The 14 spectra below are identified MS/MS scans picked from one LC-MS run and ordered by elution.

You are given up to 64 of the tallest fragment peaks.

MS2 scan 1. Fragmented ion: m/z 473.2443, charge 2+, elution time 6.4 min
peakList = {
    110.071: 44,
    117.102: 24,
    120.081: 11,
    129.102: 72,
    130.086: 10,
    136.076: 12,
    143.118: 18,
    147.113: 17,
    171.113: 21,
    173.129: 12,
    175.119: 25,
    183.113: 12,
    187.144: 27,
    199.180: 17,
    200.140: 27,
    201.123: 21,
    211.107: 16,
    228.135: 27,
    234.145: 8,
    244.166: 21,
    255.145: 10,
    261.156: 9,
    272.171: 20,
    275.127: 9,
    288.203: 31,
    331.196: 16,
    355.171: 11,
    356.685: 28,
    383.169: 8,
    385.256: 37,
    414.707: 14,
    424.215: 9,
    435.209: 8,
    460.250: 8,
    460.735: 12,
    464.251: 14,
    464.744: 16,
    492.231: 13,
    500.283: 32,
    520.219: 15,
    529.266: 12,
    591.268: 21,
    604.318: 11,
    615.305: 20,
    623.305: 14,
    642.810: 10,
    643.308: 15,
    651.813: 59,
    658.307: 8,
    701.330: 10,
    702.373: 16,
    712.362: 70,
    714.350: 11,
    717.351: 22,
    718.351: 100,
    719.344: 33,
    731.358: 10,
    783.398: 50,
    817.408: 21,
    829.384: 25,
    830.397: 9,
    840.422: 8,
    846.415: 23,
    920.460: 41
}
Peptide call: VQNC[+57.0215]LSPK, probability 99%
Theoretical neutral mass: 944.4750 Da
Error: -1.0 ppm
Stretches of unproven order: C4-L5
Peak annotations:
* 718.351 = y6
* 129.102 = y1-18
* 200.140 = a2
* 228.135 = b2
* 829.384 = y7-17
* 846.415 = y7
* 244.166 = y2
* 147.113 = y1
* 211.107 = b2-17
* 331.196 = y3
* 414.707 = y7-18^2
* 604.318 = y5
* 701.330 = y6-17
* 130.086 = y1-17
Probable second peptide in the scan: LGSTHHAPDDIPR (3+), giving b2 171.113, y1 175.119, y2 272.171, y3 385.256, y4 500.283, y6 712.362, y7 783.398, y8 920.460

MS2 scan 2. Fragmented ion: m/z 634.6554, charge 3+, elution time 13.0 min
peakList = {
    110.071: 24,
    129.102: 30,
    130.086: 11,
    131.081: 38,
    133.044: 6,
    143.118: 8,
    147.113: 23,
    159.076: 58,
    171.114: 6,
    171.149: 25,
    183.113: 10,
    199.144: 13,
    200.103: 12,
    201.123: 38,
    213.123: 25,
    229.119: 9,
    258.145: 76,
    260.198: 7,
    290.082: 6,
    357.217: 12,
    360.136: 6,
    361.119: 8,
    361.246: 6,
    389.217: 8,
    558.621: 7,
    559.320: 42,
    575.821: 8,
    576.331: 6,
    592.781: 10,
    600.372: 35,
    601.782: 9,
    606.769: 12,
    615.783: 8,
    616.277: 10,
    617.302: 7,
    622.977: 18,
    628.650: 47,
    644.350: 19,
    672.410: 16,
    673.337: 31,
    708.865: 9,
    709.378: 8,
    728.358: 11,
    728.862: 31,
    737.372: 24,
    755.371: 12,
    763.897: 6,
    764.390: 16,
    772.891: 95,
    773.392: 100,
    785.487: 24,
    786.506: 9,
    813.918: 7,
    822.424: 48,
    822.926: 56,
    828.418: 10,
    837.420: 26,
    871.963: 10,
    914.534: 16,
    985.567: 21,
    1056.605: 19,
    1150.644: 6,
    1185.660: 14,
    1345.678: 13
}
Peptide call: EVEQEHGLGNHIGLGGQK, probability 99%
Theoretical neutral mass: 1900.9391 Da
Error: +2.7 ppm
Stretches of unproven order: E1-V2, G7-H11, G13-L14, G15-Q17
Peak annotations:
* 773.392 = y15^2 iso1
* 772.891 = y15^2
* 258.145 = y2-17
* 628.650 = precursor-18^3
* 559.320 = y6
* 201.123 = a2
* 129.102 = y1-18
* 837.420 = y16^2
* 110.071 = imm. H
* 147.113 = y1
* 644.350 = y13^2
* 672.410 = y7
* 764.390 = y15-17^2
* 606.769 = b11-18^2
* 130.086 = y1-17
* 828.418 = y16-18^2
* 229.119 = b2
* 708.865 = y14^2
* 615.783 = b11^2
* 575.821 = y12^2
* 389.217 = y4
* 558.621 = y16^3
* 1150.644 = y12
* 763.897 = y15-18^2

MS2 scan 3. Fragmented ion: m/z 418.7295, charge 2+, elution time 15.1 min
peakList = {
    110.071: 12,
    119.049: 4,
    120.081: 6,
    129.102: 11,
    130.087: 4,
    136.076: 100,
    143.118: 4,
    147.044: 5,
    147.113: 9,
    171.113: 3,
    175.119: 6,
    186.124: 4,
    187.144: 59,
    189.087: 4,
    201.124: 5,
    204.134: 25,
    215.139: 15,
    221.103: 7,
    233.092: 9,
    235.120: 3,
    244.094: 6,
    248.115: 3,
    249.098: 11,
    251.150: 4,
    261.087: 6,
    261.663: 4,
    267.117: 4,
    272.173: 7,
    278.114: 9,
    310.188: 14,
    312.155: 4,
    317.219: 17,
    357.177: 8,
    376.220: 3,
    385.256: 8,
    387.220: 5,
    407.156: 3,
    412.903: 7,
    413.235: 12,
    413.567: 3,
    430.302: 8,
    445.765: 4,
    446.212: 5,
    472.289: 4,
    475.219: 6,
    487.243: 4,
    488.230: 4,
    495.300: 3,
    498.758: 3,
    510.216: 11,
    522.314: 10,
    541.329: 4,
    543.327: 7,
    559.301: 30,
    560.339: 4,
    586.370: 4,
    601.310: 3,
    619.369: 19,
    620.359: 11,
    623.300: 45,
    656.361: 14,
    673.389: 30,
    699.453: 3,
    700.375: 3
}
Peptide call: YNELLGK, probability 99%
Theoretical neutral mass: 835.4440 Da
Error: +0.6 ppm
Stretches of unproven order: none
Peak annotations:
* 136.076 = imm. Y
* 673.389 = y6
* 204.134 = y2
* 317.219 = y3
* 656.361 = y6-17
* 129.102 = y1-18
* 278.114 = b2
* 147.113 = y1
* 357.177 = int. NEL
* 430.302 = y4
* 261.087 = b2-17
* 130.087 = y1-17
* 541.329 = y5-18
* 186.124 = y2-18
* 407.156 = b3

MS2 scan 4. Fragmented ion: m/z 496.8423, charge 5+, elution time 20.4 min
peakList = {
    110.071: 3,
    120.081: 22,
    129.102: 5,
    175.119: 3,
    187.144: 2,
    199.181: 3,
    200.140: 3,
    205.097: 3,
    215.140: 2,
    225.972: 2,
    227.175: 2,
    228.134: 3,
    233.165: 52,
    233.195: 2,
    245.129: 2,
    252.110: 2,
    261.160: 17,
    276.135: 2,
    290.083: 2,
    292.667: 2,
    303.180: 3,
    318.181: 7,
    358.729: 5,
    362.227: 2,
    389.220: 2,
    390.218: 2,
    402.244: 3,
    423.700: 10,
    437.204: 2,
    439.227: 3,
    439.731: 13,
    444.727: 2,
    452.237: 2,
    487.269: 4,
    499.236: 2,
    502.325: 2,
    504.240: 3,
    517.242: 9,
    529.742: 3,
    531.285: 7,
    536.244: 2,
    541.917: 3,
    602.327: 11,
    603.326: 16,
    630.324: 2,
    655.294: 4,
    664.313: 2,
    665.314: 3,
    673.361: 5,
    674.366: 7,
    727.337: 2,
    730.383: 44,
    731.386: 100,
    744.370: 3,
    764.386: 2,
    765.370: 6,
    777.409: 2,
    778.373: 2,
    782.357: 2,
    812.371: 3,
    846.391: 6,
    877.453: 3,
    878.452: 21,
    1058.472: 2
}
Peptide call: KVC[+57.0215]ELNINTVHNPDPC[+57.0215]HGTFK, probability 90%
Theoretical neutral mass: 2479.1736 Da
Error: +0.6 ppm
Stretches of unproven order: K1-E4, N8-V10, H11-N12, P13-D14, P15-K21
Peak annotations:
* 120.081 = imm. F
* 423.700 = y7^2
* 517.242 = b4
* 846.391 = y7
* 129.102 = y1-18
* 655.294 = y11^2
* 110.071 = imm. H
* 812.371 = y14^2
* 529.742 = y9^2
* 541.917 = y14^3
* 744.370 = b6
* 630.324 = b5
* 1058.472 = y9
* 727.337 = b6-17
* 499.236 = b4-18
Probable second peptide in the scan: LFGAAEVQR (2+), giving y1 175.119, b2 261.160, y2 303.180, b3 318.181, b4 389.220, y3 402.244, y4 531.285, y5 602.327, y6 673.361, y7 730.383, y8 877.453

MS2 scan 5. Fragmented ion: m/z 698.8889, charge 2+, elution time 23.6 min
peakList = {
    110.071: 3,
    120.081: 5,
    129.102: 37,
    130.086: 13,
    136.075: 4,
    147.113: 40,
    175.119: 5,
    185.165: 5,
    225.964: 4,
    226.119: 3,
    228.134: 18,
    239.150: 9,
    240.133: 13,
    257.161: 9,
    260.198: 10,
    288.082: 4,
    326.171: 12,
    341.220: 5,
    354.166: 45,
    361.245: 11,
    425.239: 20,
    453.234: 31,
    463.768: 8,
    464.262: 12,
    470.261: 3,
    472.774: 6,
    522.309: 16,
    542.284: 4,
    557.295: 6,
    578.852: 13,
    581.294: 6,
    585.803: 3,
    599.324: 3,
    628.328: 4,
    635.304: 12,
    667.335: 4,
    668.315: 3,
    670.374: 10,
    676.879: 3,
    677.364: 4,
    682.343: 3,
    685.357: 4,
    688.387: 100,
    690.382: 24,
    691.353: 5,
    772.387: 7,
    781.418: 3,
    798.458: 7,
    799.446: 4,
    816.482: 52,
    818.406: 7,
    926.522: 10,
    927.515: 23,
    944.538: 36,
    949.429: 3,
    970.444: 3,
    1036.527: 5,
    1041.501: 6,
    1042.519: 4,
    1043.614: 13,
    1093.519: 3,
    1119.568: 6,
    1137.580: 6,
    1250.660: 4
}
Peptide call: [-17.0265]-QEIVQKPTETLK, probability 99%
Theoretical neutral mass: 1395.7609 Da
Error: +1.6 ppm
Stretches of unproven order: Q1-E2, P7-E9
Peak annotations:
* 688.387 = y6
* 816.482 = y7
* 354.166 = b3
* 147.113 = y1
* 129.102 = y1-18
* 944.538 = y8
* 453.234 = b4
* 690.382 = precursor-17^2
* 927.515 = y8-17
* 425.239 = a4
* 228.134 = int. VQ
* 522.309 = y9^2
* 130.086 = y1-17
* 1043.614 = y9
* 578.852 = y10^2
* 326.171 = a3
* 464.262 = y8-17^2
* 361.245 = y3
* 260.198 = y2
* 670.374 = y6-18
* 926.522 = y8-18
* 257.161 = int. QK
* 463.768 = y8-18^2
* 1137.580 = b10
* 472.774 = y8^2
* 581.294 = b5
* 1119.568 = b10-18
* 1036.527 = b9
* 341.220 = int. IVQ
* 1250.660 = b11
* 542.284 = int. PTETL
* 470.261 = int. EIVQ

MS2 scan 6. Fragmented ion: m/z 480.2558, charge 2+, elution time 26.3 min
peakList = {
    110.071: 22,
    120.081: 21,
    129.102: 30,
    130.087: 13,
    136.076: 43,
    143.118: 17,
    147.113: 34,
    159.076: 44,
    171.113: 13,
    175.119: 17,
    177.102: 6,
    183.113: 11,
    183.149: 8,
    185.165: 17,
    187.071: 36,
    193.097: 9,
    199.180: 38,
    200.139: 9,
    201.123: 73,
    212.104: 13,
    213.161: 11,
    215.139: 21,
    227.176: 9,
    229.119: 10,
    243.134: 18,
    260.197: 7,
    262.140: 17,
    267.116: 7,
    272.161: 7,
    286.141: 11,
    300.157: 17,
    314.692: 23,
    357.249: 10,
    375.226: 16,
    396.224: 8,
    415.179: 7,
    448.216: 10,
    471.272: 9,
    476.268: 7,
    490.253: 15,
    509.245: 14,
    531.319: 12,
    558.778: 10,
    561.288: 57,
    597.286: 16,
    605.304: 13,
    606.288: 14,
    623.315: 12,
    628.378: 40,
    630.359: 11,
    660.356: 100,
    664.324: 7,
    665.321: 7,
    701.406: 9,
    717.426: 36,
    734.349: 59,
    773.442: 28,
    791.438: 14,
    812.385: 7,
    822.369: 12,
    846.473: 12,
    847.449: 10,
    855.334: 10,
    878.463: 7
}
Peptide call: DAIVADLDK, probability 99%
Theoretical neutral mass: 958.4971 Da
Error: -0.1 ppm
Stretches of unproven order: D1-A2
Peak annotations:
* 660.356 = y6
* 561.288 = y5
* 159.076 = a2
* 187.071 = b2
* 147.113 = y1
* 129.102 = y1-18
* 773.442 = y7
* 262.140 = y2
* 300.157 = b3
* 375.226 = y3
* 490.253 = y4
* 130.087 = y1-17
* 286.141 = int. VAD
* 272.161 = a3

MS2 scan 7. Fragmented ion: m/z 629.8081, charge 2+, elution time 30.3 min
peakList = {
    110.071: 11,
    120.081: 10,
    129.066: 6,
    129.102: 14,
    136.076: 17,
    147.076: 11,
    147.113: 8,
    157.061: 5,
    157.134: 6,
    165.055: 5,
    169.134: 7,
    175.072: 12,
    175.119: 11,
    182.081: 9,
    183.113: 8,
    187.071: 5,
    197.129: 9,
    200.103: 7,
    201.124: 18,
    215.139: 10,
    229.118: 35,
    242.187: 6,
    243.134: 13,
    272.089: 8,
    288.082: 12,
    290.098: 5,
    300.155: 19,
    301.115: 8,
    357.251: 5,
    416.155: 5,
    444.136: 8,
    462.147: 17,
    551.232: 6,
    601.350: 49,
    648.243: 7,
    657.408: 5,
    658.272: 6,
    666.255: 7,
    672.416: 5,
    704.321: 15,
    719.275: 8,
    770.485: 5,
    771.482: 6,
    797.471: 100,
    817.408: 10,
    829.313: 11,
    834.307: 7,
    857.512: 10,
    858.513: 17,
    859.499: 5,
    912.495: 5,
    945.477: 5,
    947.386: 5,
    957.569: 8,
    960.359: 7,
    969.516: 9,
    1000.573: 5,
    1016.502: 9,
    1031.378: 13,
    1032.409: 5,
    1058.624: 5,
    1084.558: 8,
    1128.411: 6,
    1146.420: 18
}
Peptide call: SSDGDPVPVVMR, probability 99%
Theoretical neutral mass: 1257.6023 Da
Error: -0.5 ppm
Stretches of unproven order: P6-V7, P8-M11
Peak annotations:
* 797.471 = y7
* 601.350 = y5
* 462.147 = b5
* 175.072 = b2
* 288.082 = int. DGD
* 147.076 = a2
* 175.119 = y1
* 969.516 = y9
* 444.136 = b5-18
* 272.089 = b3-18
* 658.272 = b7
* 157.061 = b2-18
* 912.495 = y8
* 290.098 = b3

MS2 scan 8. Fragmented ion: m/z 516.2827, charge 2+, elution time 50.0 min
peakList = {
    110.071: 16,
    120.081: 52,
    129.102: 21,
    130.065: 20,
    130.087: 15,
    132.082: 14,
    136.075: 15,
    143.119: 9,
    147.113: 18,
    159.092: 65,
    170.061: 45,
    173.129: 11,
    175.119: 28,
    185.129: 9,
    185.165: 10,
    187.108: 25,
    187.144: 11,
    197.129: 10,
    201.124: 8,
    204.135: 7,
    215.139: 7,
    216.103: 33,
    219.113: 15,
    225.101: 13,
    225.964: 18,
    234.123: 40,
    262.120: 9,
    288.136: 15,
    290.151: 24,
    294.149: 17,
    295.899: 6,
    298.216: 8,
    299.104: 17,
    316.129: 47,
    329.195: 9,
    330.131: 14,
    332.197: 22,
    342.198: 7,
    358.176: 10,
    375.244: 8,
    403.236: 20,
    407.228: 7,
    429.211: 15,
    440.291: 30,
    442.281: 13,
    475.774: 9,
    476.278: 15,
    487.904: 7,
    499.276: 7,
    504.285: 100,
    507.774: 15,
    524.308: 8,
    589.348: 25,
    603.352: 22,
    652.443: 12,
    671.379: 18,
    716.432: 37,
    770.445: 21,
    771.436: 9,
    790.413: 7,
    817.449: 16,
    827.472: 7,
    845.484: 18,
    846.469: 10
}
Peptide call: WELVPLM[+15.9949]K, probability 99%
Theoretical neutral mass: 1030.5521 Da
Error: -1.3 ppm
Stretches of unproven order: none
Peak annotations:
* 504.285 = y4
* 159.092 = imm. W
* 316.129 = b2
* 716.432 = y6
* 603.352 = y5
* 129.102 = y1-18
* 845.484 = y7
* 147.113 = y1
* 294.149 = y2
* 507.774 = precursor-17^2
* 429.211 = b3
* 288.136 = a2
* 130.087 = y1-17
* 652.443 = y6-64
* 827.472 = y7-18
* 407.228 = y3

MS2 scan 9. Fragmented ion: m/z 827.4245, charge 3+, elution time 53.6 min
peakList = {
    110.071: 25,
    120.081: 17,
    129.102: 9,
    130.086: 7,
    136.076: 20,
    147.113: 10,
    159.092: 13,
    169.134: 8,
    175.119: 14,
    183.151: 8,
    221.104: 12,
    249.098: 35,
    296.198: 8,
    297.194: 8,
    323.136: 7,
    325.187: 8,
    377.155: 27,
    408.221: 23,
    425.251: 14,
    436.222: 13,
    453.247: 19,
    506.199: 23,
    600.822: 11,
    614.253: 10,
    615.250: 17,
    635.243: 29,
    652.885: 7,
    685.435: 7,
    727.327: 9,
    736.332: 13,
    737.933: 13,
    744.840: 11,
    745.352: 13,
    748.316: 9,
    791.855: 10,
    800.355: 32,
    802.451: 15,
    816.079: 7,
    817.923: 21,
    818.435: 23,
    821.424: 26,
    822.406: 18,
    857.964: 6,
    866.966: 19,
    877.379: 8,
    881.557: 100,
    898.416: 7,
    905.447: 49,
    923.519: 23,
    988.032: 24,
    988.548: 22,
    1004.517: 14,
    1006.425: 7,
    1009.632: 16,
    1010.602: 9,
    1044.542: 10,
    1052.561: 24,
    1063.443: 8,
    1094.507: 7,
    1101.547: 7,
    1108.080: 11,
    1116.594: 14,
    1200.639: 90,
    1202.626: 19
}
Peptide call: [-17.0265]-QHQEELEEGLASHQPVLAVLNR, probability 99%
Theoretical neutral mass: 2479.2456 Da
Error: +2.5 ppm
Stretches of unproven order: Q1-H2, A11-H13, P15-V16, L17-N21
Peak annotations:
* 881.557 = y8
* 249.098 = b2
* 800.355 = b14^2
* 635.243 = b5
* 377.155 = b3
* 821.424 = precursor-18^3
* 110.071 = imm. H
* 1052.561 = y19^2
* 988.032 = y18^2
* 923.519 = y17^2
* 506.199 = b4
* 866.966 = y16^2
* 1009.632 = y9
* 802.451 = y15^2
* 1116.594 = y20^2
* 175.119 = y1
* 737.933 = y14^2
* 736.332 = b13^2
* 221.104 = a2
* 1108.080 = y20-17^2
* 791.855 = b14-17^2
* 748.316 = b6
* 727.327 = b13-18^2
* 325.187 = int. QPV
* 1063.443 = b9
* 877.379 = b7
* 685.435 = y6
* 898.416 = b16^2
* 652.885 = y12^2
* 1006.425 = b8
* 857.964 = y16-18^2

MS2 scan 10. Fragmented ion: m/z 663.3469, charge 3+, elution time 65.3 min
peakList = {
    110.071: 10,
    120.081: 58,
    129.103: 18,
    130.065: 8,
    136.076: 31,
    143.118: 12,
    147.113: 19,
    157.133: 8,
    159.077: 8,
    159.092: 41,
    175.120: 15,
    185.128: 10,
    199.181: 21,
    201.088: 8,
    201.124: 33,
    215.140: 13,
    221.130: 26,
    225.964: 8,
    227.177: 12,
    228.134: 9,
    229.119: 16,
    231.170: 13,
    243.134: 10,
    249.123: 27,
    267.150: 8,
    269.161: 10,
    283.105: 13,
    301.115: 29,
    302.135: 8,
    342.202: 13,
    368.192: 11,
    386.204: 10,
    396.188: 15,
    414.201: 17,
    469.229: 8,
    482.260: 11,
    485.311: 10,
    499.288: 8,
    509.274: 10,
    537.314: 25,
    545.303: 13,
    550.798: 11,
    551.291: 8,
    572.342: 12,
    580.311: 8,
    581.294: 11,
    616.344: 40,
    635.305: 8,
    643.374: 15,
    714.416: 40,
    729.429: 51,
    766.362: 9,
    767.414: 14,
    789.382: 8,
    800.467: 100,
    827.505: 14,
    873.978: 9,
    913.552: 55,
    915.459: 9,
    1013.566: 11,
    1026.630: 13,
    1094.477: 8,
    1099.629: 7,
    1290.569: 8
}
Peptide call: TEAMGADTVVWLAASPAAVK, probability 90%
Theoretical neutral mass: 1987.0085 Da
Error: +5.2 ppm
Stretches of unproven order: T1-A3, M4-V10, P16-V19
Peak annotations:
* 159.092 = imm. W
* 714.416 = y8
* 147.113 = y1
* 129.103 = y1-18
* 643.374 = y7
* 827.505 = y9
* 572.342 = y6
* 1013.566 = y10
* 485.311 = y5
* 302.135 = b3

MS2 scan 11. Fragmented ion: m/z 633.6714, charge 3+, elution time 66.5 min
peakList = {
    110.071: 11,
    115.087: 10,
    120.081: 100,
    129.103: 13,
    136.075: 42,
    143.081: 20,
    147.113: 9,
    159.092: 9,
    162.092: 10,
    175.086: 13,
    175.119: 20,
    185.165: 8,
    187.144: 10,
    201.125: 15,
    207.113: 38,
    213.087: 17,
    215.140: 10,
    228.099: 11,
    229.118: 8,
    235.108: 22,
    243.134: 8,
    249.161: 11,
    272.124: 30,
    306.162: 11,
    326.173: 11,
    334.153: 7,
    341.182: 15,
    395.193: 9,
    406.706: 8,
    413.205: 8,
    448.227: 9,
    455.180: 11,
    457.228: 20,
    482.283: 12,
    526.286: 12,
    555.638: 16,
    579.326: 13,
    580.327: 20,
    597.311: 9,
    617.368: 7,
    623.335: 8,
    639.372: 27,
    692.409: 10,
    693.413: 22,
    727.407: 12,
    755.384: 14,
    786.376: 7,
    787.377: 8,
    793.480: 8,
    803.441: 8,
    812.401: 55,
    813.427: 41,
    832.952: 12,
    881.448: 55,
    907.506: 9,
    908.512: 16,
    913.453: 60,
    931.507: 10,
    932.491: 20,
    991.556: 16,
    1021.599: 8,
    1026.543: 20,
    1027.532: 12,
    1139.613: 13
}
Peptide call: FSPDLSLLLTGGTDGHIR, probability 99%
Theoretical neutral mass: 1897.9898 Da
Error: +1.4 ppm
Stretches of unproven order: F1-S2, P3-L7, G12-T13, G15-I17
Peak annotations:
* 120.081 = imm. F
* 913.453 = y9
* 812.401 = y8
* 207.113 = a2
* 639.372 = int. PDLSLL
* 235.108 = b2
* 175.119 = y1
* 1026.543 = y10
* 457.228 = y9^2
* 555.638 = y16^3
* 755.384 = y7
* 1139.613 = y11
* 482.283 = y4
* 526.286 = int. PDLSL
* 832.952 = y16^2
* 110.071 = imm. H
* 326.173 = int. PDL
* 597.311 = y5
* 448.227 = y9-18^2
* 413.205 = int. SPDL
* 406.706 = y8^2

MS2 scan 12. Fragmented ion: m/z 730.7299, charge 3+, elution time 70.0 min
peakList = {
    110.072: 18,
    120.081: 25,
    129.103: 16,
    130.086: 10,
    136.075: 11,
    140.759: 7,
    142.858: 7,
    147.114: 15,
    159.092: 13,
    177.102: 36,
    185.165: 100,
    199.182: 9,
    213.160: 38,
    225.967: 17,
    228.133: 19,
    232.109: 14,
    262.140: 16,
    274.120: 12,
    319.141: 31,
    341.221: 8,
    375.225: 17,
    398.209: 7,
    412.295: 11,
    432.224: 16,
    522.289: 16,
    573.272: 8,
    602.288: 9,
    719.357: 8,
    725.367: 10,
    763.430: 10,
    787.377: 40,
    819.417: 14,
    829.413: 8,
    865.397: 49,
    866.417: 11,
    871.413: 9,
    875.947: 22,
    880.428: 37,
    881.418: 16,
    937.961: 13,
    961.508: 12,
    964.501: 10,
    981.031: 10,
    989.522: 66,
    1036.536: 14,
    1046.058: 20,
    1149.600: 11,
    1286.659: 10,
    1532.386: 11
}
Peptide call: VLGGLLSTYHLTGDQLFLDK, probability 99%
Theoretical neutral mass: 2189.1732 Da
Error: -2.4 ppm
Stretches of unproven order: G3-L5, S7-T8, T12-D14, Q15-L16
Peak annotations:
* 185.165 = a2
* 989.522 = y18^2
* 213.160 = b2
* 120.081 = imm. F
* 875.947 = y15^2
* 1046.058 = y19^2
* 228.133 = int. LGG
* 110.072 = imm. H
* 375.225 = y3
* 262.140 = y2
* 129.103 = y1-18
* 522.289 = y4
* 147.114 = y1
* 819.417 = y14^2
* 1036.536 = y9
* 136.075 = imm. Y
* 1149.600 = y10
* 1286.659 = y11
* 725.367 = y12^2
* 130.086 = y1-17
* 763.430 = y6
* 341.221 = int. LGGL

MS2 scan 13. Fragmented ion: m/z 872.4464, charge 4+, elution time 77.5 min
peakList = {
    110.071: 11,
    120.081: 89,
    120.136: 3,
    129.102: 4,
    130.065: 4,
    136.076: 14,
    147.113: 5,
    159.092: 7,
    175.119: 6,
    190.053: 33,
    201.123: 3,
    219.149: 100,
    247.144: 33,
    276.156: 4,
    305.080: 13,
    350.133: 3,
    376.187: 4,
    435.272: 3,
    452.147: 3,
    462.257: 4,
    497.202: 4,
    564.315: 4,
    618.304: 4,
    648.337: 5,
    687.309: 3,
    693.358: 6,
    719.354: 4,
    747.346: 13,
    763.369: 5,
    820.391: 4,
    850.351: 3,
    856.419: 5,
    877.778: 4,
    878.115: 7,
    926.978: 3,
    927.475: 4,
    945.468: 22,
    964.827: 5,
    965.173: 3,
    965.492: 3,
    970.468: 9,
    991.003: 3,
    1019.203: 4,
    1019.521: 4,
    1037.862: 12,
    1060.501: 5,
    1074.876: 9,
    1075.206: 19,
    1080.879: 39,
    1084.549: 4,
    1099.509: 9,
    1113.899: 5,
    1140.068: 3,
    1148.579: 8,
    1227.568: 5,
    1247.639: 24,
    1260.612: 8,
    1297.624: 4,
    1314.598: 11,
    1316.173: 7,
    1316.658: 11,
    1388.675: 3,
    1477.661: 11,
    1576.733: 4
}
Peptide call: FVEGYFIHPVGFEVLINHQSLDPAEWSVEK, probability 90%
Theoretical neutral mass: 3485.7296 Da
Error: +7.7 ppm
Stretches of unproven order: G4-I7, P9-I16, S20-L21, P23-E25, S27-V28
Peak annotations:
* 219.149 = a2
* 120.081 = imm. F
* 1080.879 = y28^3
* 247.144 = b2
* 1247.639 = y22^2
* 945.468 = y8
* 136.076 = imm. Y
* 1037.862 = y27^3
* 110.071 = imm. H
* 1260.612 = y11
* 1148.579 = b20-18^2
* 878.115 = y23^3 iso1
* 159.092 = imm. W
* 1316.173 = y23^2
* 1060.501 = y9
* 648.337 = y5
* 763.369 = y13^2
* 856.419 = b7
* 1113.899 = y29^3
* 147.113 = y1
* 129.102 = y1-18
* 462.257 = y4
* 877.778 = y23^3
* 276.156 = y2
* 376.187 = b3
* 820.391 = y14^2
* 497.202 = int. EGYF
* 1388.675 = y12
* 201.123 = int. SL
* 350.133 = int. EGY

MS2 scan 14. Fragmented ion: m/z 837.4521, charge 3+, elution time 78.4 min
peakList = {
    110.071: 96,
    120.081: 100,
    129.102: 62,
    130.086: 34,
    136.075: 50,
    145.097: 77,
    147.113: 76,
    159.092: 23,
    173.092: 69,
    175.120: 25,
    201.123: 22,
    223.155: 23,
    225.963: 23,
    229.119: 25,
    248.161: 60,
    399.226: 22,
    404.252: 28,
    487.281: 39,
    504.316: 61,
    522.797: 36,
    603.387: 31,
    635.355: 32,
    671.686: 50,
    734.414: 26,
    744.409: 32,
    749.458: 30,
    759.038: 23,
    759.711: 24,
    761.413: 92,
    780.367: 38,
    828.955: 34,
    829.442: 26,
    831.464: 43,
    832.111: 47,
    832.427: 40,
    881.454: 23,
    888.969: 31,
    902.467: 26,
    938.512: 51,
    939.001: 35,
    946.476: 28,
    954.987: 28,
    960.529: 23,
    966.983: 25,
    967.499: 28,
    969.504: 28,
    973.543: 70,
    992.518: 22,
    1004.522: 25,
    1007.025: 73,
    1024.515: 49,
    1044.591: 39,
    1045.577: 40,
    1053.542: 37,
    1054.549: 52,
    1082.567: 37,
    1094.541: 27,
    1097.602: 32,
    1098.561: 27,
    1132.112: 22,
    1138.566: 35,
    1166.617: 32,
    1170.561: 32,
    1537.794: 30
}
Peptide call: IDLGVHVDGFISNVAHSFVVGVTK, probability 99%
Theoretical neutral mass: 2509.3329 Da
Error: +0.6 ppm
Stretches of unproven order: I1-D2, L3-G4, G9-F10, S12-V14, H16-S17
Peak annotations:
* 120.081 = imm. F
* 110.071 = imm. H
* 761.413 = y22^3
* 147.113 = y1
* 1007.025 = y19^2
* 973.543 = y9
* 129.102 = y1-18
* 248.161 = y2
* 938.512 = y18^2
* 831.464 = y16^2
* 1044.591 = y10
* 487.281 = y9^2
* 1082.567 = b21^2
* 1053.542 = b10
* 522.797 = y10^2
* 130.086 = y1-17
* 1166.617 = b11
* 635.355 = b6
* 888.969 = y17^2
* 1537.794 = b15
* 749.458 = y7
* 946.476 = b18-17^2
* 404.252 = y4
* 954.987 = b18^2
* 734.414 = b7
* 1004.522 = b19^2
* 229.119 = b2
* 881.454 = b17^2
* 399.226 = b4
* 1132.112 = b22^2
* 201.123 = a2

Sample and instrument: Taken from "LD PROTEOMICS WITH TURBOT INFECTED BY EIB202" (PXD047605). Sample from Scophthalmus maximus. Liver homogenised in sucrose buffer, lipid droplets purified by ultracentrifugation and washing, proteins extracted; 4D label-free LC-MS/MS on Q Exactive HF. The sample: material: liver lipid droplets; time: 48 hours post-injection; treatment: PBS injection (control). The proteins underwent trypsin digestion. Instrument: Q Exactive HF, HCD.